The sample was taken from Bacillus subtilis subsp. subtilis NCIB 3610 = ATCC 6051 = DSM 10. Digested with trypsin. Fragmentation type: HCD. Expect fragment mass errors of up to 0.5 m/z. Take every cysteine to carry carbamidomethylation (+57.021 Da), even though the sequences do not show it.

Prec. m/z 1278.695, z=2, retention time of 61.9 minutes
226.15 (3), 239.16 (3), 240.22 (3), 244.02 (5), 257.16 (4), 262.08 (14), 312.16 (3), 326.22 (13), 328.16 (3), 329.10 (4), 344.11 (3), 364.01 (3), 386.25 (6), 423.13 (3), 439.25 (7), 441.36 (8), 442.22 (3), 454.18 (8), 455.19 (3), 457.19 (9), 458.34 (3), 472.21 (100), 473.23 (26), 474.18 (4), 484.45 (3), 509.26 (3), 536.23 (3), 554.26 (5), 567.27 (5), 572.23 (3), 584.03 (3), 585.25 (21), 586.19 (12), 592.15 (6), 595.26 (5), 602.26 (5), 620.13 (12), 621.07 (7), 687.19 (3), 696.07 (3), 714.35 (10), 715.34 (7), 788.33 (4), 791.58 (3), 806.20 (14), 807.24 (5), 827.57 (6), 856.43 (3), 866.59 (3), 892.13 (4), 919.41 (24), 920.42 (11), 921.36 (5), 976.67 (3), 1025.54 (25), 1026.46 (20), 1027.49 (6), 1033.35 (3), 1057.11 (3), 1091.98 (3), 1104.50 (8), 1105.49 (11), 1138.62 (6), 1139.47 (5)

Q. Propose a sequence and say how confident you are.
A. KQEAYWLGQLGGSLPTLELPLDK
How sure: high, 99%

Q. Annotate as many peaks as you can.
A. b2-H2O 239.16 | b2-NH3 240.22 | y2-H2O 244.02 | b2 257.16 | y2 262.08 | b3 386.25 | b4-H2O 439.25 | y4-H2O 454.18 | b4 457.19 | b4 13C 458.34 | y4 472.21 | y4 13C 473.23 | y5-H2O 567.27 | y5 585.25 | b5-H2O 602.26 | b5 620.13 | y6 714.35 | b6-H2O 788.33 | b6 806.20 | b6 13C 807.24 | y7 827.57 | b7 919.41 | b7 13C 920.42 | y9 1025.54 | y9 13C 1026.46 | b9 1104.50 | y10 1138.62 | y10 13C 1139.47

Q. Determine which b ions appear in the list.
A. b2, b3, b4, b5, b6, b7 and b9.

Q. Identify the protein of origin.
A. Plipastatin synthase subunit B (ppsB, P39846), residues 1231 to 1253.

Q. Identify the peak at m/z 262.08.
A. Identity of m/z 262.08: y2 - the last 2 residues (DK), charge 1+.